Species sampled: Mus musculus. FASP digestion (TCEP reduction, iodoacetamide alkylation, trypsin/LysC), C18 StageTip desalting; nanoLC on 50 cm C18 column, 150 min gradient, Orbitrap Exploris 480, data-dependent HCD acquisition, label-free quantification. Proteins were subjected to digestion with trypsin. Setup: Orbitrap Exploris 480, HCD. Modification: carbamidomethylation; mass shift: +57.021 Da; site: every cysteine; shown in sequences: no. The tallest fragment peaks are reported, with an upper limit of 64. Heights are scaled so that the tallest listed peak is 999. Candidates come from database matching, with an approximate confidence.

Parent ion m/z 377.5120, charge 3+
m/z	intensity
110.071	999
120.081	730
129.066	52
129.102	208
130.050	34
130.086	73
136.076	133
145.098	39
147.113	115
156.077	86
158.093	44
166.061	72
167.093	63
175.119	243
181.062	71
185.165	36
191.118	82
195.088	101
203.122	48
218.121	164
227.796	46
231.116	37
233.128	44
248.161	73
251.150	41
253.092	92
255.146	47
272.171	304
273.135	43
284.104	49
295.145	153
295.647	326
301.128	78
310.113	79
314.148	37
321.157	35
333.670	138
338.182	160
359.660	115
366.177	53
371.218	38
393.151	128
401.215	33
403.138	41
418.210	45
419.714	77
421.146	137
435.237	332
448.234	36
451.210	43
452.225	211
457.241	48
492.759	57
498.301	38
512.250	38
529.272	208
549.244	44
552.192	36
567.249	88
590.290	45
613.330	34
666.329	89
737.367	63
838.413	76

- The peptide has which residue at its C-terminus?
  Arginine, symbol R.

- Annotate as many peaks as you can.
  175.119 [y1 +R] | 338.182 [y2 +Y] | 435.237 [y3 +P] | 218.121 [y3++] | 366.177 [b3 +LDH] | 567.249 [b6 +GSG] | 158.093 [y1-NH3] | 321.157 [y2-NH3] | 418.210 [y3-NH3] | 549.244 [b6-H2O] | 310.113 [int DHG] | 110.071 [imm(H)] | 136.076 [imm(Y)]

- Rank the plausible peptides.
  LDHGSGEPYR (99%)